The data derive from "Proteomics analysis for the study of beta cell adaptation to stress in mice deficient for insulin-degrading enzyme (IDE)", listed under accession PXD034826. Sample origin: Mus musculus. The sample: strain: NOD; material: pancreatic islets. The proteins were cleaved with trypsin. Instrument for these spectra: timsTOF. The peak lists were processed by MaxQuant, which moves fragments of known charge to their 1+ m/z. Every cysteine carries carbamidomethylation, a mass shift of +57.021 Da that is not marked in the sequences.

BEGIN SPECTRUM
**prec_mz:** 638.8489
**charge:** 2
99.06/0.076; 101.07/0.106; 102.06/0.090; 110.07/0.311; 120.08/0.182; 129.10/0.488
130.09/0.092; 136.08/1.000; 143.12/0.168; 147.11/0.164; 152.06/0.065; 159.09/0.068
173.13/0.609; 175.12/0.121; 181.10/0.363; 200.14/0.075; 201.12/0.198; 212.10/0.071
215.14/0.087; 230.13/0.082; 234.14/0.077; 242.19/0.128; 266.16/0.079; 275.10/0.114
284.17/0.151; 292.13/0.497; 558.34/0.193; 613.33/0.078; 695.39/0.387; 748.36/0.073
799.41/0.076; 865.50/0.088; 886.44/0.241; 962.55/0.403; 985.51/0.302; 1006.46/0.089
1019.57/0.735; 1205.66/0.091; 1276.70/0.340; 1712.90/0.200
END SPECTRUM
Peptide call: AWGPGLHGGIVGR
Est. probability: 0.99
Runners-up: none
Modified residues: none | Chemical formula: C58H89N19O14 | Precursor error: -0.3 ppm | Explained intensity: 29% | Bonds covered: 7 of 12 | From protein: Filamin-B (Flnb, Q80X90) | Protein positions: 554-566 | Species: Mus musculus | Order not shown by the fragments: G5-L6, G8-G12
Assignments:
  175.12 y1
  558.34 y6
  695.39 y7
  865.50 y9
  962.55 y10
  1019.57 y11
  1205.66 y12
  230.13 a2
  212.10 GPG internal
  110.07 H immonium
  159.09 W immonium